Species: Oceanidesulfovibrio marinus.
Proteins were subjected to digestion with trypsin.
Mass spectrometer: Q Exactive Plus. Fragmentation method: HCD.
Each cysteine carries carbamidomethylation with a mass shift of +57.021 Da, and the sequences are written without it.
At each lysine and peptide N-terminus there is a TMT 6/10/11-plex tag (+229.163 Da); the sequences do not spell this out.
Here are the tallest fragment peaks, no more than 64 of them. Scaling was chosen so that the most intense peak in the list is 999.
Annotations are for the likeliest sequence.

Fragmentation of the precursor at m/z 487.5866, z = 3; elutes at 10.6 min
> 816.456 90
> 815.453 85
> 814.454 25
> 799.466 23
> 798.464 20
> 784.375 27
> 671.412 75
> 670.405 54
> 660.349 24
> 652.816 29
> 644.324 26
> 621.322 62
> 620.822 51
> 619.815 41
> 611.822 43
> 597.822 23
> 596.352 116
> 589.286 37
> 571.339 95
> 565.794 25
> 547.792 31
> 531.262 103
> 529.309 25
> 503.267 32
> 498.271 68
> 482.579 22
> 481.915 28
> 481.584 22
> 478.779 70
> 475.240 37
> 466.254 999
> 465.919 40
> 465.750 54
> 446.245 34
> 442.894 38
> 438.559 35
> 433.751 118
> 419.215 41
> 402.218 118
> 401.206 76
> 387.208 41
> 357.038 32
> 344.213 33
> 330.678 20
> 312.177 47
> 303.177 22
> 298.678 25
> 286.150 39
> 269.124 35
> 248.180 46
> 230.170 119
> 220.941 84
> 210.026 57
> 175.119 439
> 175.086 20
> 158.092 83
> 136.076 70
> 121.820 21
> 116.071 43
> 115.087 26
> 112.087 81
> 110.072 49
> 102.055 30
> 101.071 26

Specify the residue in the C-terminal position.
Arginine, symbol R.

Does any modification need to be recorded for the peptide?
The answer is yes: oxidation on M7.

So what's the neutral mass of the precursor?
It is 1459.738 Da, since (m/z − 1.00728) × 3 gives that value.

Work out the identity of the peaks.
y1 +R at 175.12; y2 +Q at 303.18; y5 +PM(+15.99)L at 660.35; y5++ at 330.68; y6 +R at 816.46; y7++ +N at 465.75; b2 +GD at 402.22; b3 +E at 531.26; b5++ +NR at 401.21; y1-NH3 at 158.09; y2-NH3 at 286.15; y5-CH4SO at 596.35; y5-CH4SO++ at 298.68; y7-CH4SO++ at 433.75; b5-NH3 at 784.38; a3 at 503.27; p-CH4SO+++ at 466.25; p-H2O+++ at 481.58; p-NH3+++ at 481.92; imm Q at 101.07; imm E at 102.06; imm R-NH3 at 112.09; tag ion at 230.17

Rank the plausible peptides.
{"GDENRPM(+15.99)LQR": 0.99}

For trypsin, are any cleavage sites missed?
Zero.

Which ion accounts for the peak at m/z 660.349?
m/z 660.349 is due to y5, that is, the last 5 residues (PMLQR), charge 1+.

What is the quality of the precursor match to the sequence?
Theory gives m/z 487.5874; the error is then -1.7 ppm.